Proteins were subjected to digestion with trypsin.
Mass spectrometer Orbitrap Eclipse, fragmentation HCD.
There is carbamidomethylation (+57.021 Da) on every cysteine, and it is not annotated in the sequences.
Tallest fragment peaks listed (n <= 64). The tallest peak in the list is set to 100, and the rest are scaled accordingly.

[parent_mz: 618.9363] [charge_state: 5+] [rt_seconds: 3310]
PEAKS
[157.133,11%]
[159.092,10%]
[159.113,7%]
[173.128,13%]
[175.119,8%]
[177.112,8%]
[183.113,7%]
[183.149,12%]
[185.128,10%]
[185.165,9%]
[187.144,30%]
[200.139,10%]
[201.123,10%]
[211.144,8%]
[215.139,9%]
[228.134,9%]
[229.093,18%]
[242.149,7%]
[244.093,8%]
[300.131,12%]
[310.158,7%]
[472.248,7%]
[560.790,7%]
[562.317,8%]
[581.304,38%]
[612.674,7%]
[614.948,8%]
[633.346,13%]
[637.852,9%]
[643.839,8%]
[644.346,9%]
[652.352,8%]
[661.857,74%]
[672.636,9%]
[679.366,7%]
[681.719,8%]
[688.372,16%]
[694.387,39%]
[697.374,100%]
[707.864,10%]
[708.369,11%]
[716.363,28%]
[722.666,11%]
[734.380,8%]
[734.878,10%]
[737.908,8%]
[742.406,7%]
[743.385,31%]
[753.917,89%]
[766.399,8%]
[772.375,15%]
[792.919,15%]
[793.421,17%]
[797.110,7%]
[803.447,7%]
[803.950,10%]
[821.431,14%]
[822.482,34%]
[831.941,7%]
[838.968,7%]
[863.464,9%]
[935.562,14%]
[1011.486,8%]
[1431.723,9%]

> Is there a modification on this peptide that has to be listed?
No.

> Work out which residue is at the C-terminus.
Arginine (R).

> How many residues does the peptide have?
Its length is 28 residues.

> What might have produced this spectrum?
1) NNACKLAKWTVQAVLAGSDQLKLGYVSR	very high

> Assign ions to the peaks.
157.13 int(LA-28) | 159.09 imm W | 173.13 int(TV-28) | 175.12 y1 | 183.11 int(TV-18) | 185.13 int(LA) | 200.14 int(AK) | 201.12 int(TV) | 228.13 int(VQ) | 229.09 b2 | 242.15 int(QL) | 244.09 int(DQ) | 300.13 b3 | 472.25 b12(3+) | 581.30 y5 | 633.35 y11(2+) | 643.84 b11(2+) | 644.35 b11(2+) isotope | 661.86 y12(2+) | 688.37 y13-18(2+) | 694.39 y6 | 697.37 y13(2+) | 707.86 b12(2+) | 708.37 b12(2+) isotope | 734.38 b13-18(2+) | 734.88 b13-17(2+) | 743.39 b13(2+) | 753.92 y14(2+) | 772.38 b7 | 792.92 b14(2+) | 793.42 b14(2+) isotope | 803.45 y15(2+) | 803.95 y15(2+) isotope | 822.48 y7 | 838.97 y16(2+) | 935.56 y8